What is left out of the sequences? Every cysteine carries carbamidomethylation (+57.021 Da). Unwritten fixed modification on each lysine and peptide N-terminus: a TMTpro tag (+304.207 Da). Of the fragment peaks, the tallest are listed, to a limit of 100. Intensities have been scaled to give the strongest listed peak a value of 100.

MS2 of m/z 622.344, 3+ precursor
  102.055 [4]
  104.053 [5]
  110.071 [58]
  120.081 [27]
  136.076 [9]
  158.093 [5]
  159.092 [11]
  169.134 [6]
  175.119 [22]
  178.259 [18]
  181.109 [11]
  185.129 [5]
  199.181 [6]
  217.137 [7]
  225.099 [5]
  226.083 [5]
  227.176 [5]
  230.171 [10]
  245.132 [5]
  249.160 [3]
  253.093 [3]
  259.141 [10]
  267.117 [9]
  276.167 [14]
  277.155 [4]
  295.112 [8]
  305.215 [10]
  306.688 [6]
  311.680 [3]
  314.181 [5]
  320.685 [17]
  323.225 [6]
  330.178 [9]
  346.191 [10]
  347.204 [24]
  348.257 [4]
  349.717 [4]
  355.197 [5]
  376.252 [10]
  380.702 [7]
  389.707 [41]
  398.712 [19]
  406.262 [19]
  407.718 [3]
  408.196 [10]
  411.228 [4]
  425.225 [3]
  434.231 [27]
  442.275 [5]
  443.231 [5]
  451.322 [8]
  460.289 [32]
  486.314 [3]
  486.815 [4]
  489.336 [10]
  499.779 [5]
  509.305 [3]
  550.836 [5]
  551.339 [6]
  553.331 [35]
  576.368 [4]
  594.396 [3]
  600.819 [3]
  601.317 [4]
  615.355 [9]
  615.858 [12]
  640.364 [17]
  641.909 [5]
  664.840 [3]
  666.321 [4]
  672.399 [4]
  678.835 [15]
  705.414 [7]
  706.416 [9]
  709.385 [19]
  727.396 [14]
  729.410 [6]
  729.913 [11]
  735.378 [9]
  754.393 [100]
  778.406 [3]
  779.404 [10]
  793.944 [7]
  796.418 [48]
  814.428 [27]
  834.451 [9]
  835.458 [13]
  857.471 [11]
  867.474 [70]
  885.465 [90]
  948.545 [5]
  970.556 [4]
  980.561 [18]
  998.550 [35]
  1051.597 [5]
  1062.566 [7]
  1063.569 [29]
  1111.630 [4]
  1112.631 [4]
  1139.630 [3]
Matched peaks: 175.119 [y1 +R]; 276.167 [y2 +T]; 347.204 [y3 +A]; 460.289 [y4 +L]; 754.393 [y6 +MY]; 867.474 [y7 +L]; 980.561 [y8 +L]; 1051.597 [y9 +A]; 406.262 [b1 +T]; 553.331 [b2 +F]; 640.364 [b3 +S]; 727.396 [b4 +S]; 814.428 [b5 +S]; 885.465 [b6 +A]; 998.550 [b7 +L]; 1111.630 [b8 +L]; 158.093 [y1-NH3]; 259.141 [y2-NH3]; 330.178 [y3-NH3]; 442.275 [y4-H2O]; 709.385 [b4-H2O]; 796.418 [b5-H2O]; 857.471 [a6]; 970.556 [a7]; 185.129 [internal AL]; 199.181 [internal LL-CO]; 217.137 [internal LM-CO]; 227.176 [internal LL]; 245.132 [internal LM]; 249.160 [internal YL-CO]; 267.117 [internal MY-CO]; 277.155 [internal YL]; 295.112 [internal MY]; 408.196 [internal LMY]; 104.053 [imm. M]; 120.081 [imm. F]; 136.076 [imm. Y]; 305.215 [whole tag]; 1112.631 [b8 13C]
Leading candidate: TFSSSALLMYLATR [confident, 99%]
PTMs: only the fixed ones
Molecular formula: C78[13C]7H138N18[15N]2O24S
Calculated monoisotopic mass: 1864.0089 Da
Cleavages seen: 12 of 13

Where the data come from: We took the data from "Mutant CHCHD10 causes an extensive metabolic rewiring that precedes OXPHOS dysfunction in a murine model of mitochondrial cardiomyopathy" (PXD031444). Species of origin: Mus musculus. Recorded for this sample: material: heart. The enzyme used for digestion was trypsin. Instrument: Orbitrap Fusion Lumos (fragmentation by HCD).